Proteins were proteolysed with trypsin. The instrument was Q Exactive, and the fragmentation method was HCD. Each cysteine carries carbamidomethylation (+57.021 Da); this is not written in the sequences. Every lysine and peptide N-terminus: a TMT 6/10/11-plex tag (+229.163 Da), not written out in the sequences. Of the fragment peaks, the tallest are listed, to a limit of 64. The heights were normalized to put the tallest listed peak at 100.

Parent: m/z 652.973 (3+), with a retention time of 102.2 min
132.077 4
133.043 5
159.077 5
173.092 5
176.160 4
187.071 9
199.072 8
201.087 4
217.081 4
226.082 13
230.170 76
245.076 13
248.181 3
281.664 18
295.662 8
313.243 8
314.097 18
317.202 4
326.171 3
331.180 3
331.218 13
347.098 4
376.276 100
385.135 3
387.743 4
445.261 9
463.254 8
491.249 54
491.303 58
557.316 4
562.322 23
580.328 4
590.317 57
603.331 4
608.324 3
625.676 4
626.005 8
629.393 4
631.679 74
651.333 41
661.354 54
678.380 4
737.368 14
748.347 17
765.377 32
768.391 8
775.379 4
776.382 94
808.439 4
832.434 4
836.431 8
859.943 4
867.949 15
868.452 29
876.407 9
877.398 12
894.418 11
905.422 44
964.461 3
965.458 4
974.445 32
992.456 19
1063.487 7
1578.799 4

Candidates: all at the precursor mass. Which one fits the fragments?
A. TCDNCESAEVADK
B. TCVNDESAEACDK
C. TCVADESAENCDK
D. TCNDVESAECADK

C fits best. The matched b and y ions number 4 for A, 7 for B, 15 for C and 4 for D.

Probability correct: 99%
Peaks accounted for:
- 133.043: immonium C(cam)
- 159.077: int(SA)
- 173.092: int(AE-CO)
- 187.071: int(AD)
- 199.072: int(ES-H2O)
- 201.087: int(AE)
- 217.081: int(ES)
- 230.170: tag ion
- 245.076: int(DE)
- 326.171: y3²⁺
- 331.218: b1
- 376.276: y1
- 463.254: a2
- 491.249: b2
- 491.303: y2
- 562.322: a3
- 590.317: b3
- 651.333: y3
- 661.354: b4
- 748.347: y4-NH3
- 765.377: y4
- 776.382: b5
- 876.407: y5-H2O
- 877.398: y5-NH3
- 894.418: y5
- 905.422: b6
- 964.461: a7
- 965.458: y6
- 974.445: b7-H2O
- 992.456: b7
- 1063.487: b8